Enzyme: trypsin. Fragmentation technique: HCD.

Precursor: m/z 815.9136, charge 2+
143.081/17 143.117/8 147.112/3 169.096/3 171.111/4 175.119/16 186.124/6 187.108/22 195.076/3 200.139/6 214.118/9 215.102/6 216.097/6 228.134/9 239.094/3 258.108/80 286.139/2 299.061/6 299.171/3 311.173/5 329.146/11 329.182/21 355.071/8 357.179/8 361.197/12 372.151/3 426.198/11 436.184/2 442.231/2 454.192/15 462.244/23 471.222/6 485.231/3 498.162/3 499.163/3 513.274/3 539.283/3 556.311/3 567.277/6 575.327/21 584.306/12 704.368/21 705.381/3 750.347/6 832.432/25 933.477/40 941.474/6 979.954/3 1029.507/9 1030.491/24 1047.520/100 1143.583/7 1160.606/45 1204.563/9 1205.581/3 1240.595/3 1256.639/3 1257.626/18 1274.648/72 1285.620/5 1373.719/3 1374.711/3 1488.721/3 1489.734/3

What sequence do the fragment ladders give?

A precursor at m/z 815.9136 with charge 2+ means a neutral mass of 1629.813 Da.

In the y series, reading runs from the C-terminus and begins at water plus a proton (19.018):
y1 175.119: +156.101 = R
y2 361.197: +186.078 = W
y3 462.244: +101.047 = T
y4 575.327: +113.083 = L/I
y5 704.368: +129.041 = E
y6 832.432: +128.064 = Q
y7 933.477: +101.045 = T
y8 1047.520: +114.043 = N
y9 1160.606: +113.086 = L/I
y10 1274.648: +114.042 = N
y11 1373.719: +99.071 = V
From: last y ion; to: whole peptide (MH+); difference: 257.10 = a gap that could be A + W, or C(+57.02) + P, or E + Q

Reading the b ions from the N-terminus, with a proton (1.007) as the start:
b2 143.081: +142.074 = perhaps A + A
b3 258.108: +115.027 = D
b4 357.179: +99.071 = V
b5 471.222: +114.043 = N
b6 584.306: +113.084 = L/I

So far the sequence reads [142.074]DVNLNTQELTWR, with masses in place of the unread parts. Read L as L or I.

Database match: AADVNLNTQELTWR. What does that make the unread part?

AA accounts for the 142.074 gap (calc. 142.074).
The peptide's calculated mass is 1629.811 Da.

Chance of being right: 99%
Assigned peaks:
| m/z | ion |
|---|---|
| 175.119 | y(1) |
| 361.197 | y(2) |
| 462.244 | y(3) |
| 575.327 | y(4) |
| 704.368 | y(5) |
| 832.432 | y(6) |
| 933.477 | y(7) |
| 1047.520 | y(8) |
| 1160.606 | y(9) |
| 1274.648 | y(10) |
| 1373.719 | y(11) |
| 143.081 | b(2) |
| 258.108 | b(3) |
| 357.179 | b(4) |
| 471.222 | b(5) |
| 584.306 | b(6) |
| 1029.507 | y(8)-H2O |
| 1030.491 | y(8)-NH3 |
| 1143.583 | y(9)-NH3 |
| 1256.639 | y(10)-H2O |
| 1257.626 | y(10)-NH3 |
| 454.192 | b(5)-NH3 |
| 567.277 | b(6)-NH3 |
| 329.182 | a(4) |
| 556.311 | a(6) |
| 186.124 | int VN-CO |
| 187.108 | int DV-CO |
| 200.139 | int NL-CO |
| 214.118 | int VN |
| 215.102 | int DV |
| 216.097 | int NT |
| 228.134 | int NL |
| 286.139 | int ADV |
| 329.146 | int DVN |
| 442.231 | int DVNL |
| 1374.711 | y(11)+i |